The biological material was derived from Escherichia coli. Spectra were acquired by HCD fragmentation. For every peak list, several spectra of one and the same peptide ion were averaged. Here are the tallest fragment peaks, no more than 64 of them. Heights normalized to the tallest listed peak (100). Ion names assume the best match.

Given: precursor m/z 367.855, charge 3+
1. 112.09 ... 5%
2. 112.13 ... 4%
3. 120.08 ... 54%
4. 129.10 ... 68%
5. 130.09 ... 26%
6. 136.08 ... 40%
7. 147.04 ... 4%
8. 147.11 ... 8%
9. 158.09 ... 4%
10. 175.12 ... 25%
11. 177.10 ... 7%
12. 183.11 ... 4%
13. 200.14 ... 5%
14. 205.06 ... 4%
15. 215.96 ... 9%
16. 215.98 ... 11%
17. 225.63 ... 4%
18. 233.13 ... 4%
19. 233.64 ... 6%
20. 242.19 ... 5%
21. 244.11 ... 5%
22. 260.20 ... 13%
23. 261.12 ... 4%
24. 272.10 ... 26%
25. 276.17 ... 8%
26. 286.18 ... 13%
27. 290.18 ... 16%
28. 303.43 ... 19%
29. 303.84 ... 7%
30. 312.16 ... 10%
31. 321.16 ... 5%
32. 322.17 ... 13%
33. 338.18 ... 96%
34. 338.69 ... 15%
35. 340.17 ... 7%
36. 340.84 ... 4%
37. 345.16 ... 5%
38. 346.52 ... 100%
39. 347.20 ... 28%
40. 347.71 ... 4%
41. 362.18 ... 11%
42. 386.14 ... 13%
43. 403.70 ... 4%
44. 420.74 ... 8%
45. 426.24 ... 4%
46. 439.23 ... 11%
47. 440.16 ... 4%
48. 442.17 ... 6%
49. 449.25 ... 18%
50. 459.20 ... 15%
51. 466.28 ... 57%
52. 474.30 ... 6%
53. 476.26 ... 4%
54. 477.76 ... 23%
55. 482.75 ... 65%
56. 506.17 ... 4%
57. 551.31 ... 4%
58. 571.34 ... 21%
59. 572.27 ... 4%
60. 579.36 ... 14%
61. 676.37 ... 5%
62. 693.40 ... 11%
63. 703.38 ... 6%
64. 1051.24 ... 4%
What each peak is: 346.52 p-CH4SO^3, 338.18 y2, 466.28 y3, 120.08 immonium F, 136.08 immonium Y, 347.20 y5^2, 175.12 y1, 477.76 y8^2, 449.25 y7^2, 290.18 y4^2, 338.69 y5-NH3^2, 459.20 b5-CH4SO, 579.36 y4, 693.40 y5, 362.18 p-NH3^3, 420.74 y6^2, 233.64 y3^2, 321.16 y2-NH3, 112.09 immonium R-NH3, 676.37 y5-NH3, 242.19 internal LK, 345.16 b4-CH4SO, 347.71 y5^2+i, 506.17 b5-NH3, 158.09 y1-NH3, 205.06 b2
Best candidate: M[Oxidation]GGFNLKYR
Match confidence: 99%
Modifications: oxidation on M1
Molecular formula: C49H76N14O13S
Monoisotopic mass: 1100.5437 Da
Backbone bonds with an ion: 8 of 8
Source protein: Outer membrane protein X (ompX, P0A917)
Taxon: Escherichia coli
Order taken from the database: none